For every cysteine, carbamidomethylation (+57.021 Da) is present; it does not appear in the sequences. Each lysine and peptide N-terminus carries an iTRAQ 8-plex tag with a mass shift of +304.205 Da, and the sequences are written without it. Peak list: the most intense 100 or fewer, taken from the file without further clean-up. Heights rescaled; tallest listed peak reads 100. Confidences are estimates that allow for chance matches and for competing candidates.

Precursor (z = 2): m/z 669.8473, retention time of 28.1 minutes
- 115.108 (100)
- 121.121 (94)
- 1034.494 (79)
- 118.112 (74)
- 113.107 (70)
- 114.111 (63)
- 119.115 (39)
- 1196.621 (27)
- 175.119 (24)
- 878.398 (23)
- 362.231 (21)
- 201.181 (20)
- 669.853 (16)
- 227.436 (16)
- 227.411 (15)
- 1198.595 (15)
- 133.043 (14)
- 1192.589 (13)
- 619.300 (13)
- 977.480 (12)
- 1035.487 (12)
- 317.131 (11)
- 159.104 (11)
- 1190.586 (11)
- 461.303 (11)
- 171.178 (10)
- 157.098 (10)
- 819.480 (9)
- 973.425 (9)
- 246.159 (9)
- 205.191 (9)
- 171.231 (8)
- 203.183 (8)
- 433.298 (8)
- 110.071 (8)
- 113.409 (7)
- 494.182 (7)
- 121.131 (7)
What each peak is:
175.119  y_1 +R
246.159  y_2 +A
619.300  y_5 +VNC
878.398  y_7 +CV
977.480  y_8 +V
362.231  b_1 +G
461.303  b_2 +V
819.480  b_5 +CVV
669.853  parent++
133.043  Imm-C(cam)
113.107  reporter ion
114.111  reporter ion
115.108  reporter ion
118.112  reporter ion
119.115  reporter ion
121.121  reporter ion
Peptide call: GVCVVNCAR, 99%
Mods: only the fixed ones
Chemical formula: C47[13C]7H95N18[15N]O16S2
Calculated monoisotopic mass: 1337.6851 Da
Explained intensity: 65%
Backbone bonds with an ion: 6 of 8
Measured neutral mass: 1337.680 Da
Order taken from the database: C3-V4, N6-C7

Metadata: The sample derives from Capra hircus. Proteins were proteolysed with trypsin. MS instrument: Q Exactive HF.